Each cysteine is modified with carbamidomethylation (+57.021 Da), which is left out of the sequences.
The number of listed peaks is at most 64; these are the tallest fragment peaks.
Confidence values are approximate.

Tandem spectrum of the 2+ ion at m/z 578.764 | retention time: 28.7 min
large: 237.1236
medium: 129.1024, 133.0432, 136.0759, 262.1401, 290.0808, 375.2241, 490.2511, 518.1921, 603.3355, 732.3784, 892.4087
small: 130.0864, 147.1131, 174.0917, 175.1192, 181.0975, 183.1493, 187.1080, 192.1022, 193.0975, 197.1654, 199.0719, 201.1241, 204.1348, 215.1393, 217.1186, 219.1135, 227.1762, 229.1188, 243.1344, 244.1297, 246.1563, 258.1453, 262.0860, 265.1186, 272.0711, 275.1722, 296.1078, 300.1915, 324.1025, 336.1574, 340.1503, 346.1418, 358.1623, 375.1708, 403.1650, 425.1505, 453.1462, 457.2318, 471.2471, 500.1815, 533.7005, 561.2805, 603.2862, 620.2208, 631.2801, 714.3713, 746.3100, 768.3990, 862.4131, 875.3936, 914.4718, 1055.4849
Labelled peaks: 129.1024 y1-H2O | 130.0864 y1-NH3 | 133.0432 immonium C(cam) | 136.0759 immonium Y | 147.1131 y1 | 201.1241 int. ID-CO | 215.1393 int. EI-CO | 229.1188 int. ID | 237.1236 a2 | 243.1344 int. EI | 244.1297 y2-H2O | 262.0860 int. CE-CO | 262.1401 y2 | 265.1186 b2 | 272.0711 int. CE-H2O | 290.0808 int. CE | 296.1078 int. YC-CO | 324.1025 int. YC | 340.1503 int. EID-H2O | 358.1623 int. EID | 375.2241 y3 | 403.1650 int. CEI | 425.1505 b3 | 453.1462 int. YCE | 457.2318 int. IDLD | 471.2471 int. EIDL | 490.2511 y4 | 518.1921 int. CEID | 603.3355 y5 | 714.3713 y6-H2O | 732.3784 y6 | 892.4087 y7
Suggested sequence: TYCEIDLDK (prob. 0.99)
Monoisotopic mass: 1155.5118 Da | Intensity explained: 81% | Protein match: Transmembrane 9 superfamily member 3 (TM9SF3, Q9HD45) | Neutral mass: 1155.513 Da | Residues the ladder does not order: T1-Y2

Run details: In terms of species, the sample is from Homo sapiens. Experimental condition: clinical group: histologically normal; time: adult; material: monocytes; extract: basic reversed-phase peptide fractionation; method: basic reversed-phase fractionation, LTQ Orbitrap Elite; fraction: 14. Precursor fragmentation: HCD.